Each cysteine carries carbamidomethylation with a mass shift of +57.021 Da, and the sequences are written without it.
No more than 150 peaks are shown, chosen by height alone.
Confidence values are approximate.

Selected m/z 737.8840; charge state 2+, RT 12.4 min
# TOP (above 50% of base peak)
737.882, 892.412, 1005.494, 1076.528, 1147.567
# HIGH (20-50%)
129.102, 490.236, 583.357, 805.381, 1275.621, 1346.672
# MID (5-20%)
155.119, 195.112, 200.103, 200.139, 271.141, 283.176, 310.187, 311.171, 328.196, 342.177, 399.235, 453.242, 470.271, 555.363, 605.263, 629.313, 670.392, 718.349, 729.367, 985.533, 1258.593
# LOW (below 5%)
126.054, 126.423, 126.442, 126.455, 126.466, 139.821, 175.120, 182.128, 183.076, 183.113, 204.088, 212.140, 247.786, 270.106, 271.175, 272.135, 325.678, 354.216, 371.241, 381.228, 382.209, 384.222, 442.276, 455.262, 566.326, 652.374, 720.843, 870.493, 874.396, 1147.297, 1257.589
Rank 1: KAQAALSSLDSNNR (prob. 99%)
Explained intensity: 90% | Bond coverage: 11 of 13 | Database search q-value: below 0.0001 | Taxon: Sordaria macrospora | Precursor neutral mass: 1473.753 Da | Residues whose order the peaks leave open: S11-N13
Fragment annotation: p(2+) (737.882), y8 (892.412), y9 (1005.494), y10 (1076.528), y11 (1147.567), y13 (1346.672), y4 (490.236), y7 (805.381), y12 (1275.621), b6 (583.357), b5 (470.271), internal-AQA (271.141), b4 (399.235), y5 (605.263), b3 (328.196), b10 (985.533), y6 (718.349), internal-AQ (200.103), b3-18 (310.187), b3-17 (311.171), a6 (555.363), b2 (200.139), p-17(2+) (729.367), b7 (670.392), y12-18(2+) (629.313), y12-17 (1258.593), internal-AQAA (342.177), b5-17 (453.242), b2-18 (182.128), b9 (870.493), y1 (175.120), b4-17 (382.209), internal-QAAL (384.222), b7-18 (652.374), a4 (371.241), y8-18 (874.396), b2-17 (183.113), b6-17 (566.326), b4-18 (381.228), a5 (442.276), y2-17 (272.135)

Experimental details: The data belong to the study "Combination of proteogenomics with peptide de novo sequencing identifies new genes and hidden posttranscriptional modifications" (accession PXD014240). The sample was prepared from Sordaria macrospora. Protein cleavage by trypsin.